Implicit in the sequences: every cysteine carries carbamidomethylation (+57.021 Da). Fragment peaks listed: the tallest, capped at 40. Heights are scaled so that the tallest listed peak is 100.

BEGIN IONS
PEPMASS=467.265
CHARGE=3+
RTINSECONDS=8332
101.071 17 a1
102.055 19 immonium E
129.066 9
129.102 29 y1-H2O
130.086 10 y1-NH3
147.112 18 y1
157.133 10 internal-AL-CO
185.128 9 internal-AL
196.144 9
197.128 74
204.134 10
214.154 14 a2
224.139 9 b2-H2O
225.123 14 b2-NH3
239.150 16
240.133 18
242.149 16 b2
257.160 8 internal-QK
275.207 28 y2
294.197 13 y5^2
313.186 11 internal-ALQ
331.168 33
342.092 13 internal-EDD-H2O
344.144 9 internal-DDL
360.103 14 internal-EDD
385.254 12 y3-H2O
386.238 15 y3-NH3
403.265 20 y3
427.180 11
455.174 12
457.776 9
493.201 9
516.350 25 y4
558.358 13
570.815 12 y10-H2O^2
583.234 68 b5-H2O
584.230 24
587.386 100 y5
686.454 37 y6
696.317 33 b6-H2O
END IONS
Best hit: QLEDDLVALQKK 0.99
Mods: none | Formula: C61H106N16O21 | Bonds covered: 7 of 11 | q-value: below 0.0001 | Protein's organism: Danio rerio | Neutral mass: 1398.773 Da | Residues whose order the peaks leave open: Q1-L2, E3-L6

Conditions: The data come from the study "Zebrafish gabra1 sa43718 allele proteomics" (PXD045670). Species sampled: Danio rerio. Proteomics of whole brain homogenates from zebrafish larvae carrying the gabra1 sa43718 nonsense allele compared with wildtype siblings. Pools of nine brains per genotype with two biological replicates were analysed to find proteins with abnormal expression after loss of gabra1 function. Recorded for this sample: material: whole brain homogenate. Proteolytic enzyme: trypsin. Instrument = Q Exactive.